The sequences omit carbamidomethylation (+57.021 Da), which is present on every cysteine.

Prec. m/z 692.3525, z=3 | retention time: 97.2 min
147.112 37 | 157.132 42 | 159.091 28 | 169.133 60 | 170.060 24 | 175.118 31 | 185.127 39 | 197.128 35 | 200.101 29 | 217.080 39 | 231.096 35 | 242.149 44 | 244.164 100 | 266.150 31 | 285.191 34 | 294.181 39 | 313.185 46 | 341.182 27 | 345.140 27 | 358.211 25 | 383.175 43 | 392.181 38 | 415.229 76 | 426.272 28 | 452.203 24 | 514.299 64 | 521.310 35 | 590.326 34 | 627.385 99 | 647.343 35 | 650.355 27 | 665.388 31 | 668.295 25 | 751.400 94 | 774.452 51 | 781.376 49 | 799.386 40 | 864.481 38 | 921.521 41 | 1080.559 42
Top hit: WQHFSIPVSELTENLFK
Certainty: very high, 99%
Modifications: none | Intensity explained: 32% | Cleavages seen: 10 of 16 | Protein: Glutamine synthetase (glnA, A0A0K2G9R8) | Protein positions: 29-45 | Stretches of unproven order: W1-H3, F4-I6, S9-E10, N14-L15
Peak assignments:
147.112,y1
159.091,immonium W
294.181,y2
345.140,internal TEN
452.203,b3
521.310,y4
590.326,y10++
650.355,y5
668.295,b5-H2O
751.400,y6
781.376,b6-H2O
799.386,b6
864.481,y7
1080.559,y9

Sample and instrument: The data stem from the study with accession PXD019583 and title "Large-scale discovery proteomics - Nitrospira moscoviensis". The sample comes from Nitrospira moscoviensis. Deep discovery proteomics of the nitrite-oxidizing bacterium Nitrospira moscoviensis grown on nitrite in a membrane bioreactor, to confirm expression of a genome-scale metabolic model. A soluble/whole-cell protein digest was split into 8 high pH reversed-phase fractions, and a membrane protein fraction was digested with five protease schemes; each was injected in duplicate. Sample conditions: run type: fraction series; strain: M-1; genome: NZ_CP011801.1; material: cells; medium: NOB mineral salts medium with nitrite; setting: membrane bioreactor, steady state; extract: soluble protein fraction, high pH reversed-phase fractionated; fraction: high pH fraction 7. Protease: trypsin. These spectra were measured on Q Exactive.